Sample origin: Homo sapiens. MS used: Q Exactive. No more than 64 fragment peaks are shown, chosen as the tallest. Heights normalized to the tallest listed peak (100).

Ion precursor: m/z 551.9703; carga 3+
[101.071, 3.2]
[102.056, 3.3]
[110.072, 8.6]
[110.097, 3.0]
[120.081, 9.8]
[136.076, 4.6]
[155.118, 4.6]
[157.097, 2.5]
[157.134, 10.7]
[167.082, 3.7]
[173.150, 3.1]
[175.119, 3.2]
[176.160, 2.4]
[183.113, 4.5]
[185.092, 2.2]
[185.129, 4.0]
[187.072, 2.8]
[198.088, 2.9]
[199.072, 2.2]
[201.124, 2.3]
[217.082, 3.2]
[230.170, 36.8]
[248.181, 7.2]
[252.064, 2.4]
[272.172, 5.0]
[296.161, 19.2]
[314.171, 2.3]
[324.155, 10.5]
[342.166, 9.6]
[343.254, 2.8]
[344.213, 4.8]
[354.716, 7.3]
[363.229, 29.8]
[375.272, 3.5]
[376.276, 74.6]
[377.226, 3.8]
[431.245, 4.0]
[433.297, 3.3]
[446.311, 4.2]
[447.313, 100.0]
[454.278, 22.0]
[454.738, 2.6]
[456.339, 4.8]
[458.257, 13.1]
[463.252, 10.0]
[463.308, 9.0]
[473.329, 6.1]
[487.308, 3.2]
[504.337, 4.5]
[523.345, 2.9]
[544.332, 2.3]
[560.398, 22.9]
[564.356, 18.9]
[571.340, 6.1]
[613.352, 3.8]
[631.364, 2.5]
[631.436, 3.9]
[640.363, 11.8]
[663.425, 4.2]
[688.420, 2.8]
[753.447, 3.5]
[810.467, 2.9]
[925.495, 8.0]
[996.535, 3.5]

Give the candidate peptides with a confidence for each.
1. (tmt)-NNLS(ph)LGDALAK(tmt) (confidence 99%)

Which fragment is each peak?
157.134 is AL-CO internal, 185.129 is AL internal, 187.072 is DA internal, 230.170 is tag ion, 344.213 is b_1+, 376.276 is y_1+, 447.313 is y_2+, 458.257 is b_2+, 560.398 is y_3+, 571.340 is b_3+, 631.436 is y_4+, 640.363 is b_4-H3PO4+, 753.447 is b_5-H3PO4+, 810.467 is b_6-H3PO4+, 925.495 is b_7-H3PO4+, 996.535 is b_8-H3PO4+

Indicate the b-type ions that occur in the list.
b1, b2 and b3.

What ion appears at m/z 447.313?
The m/z 447.313 peak is y_2+, meaning the last 2 residues (AK), charge 1+.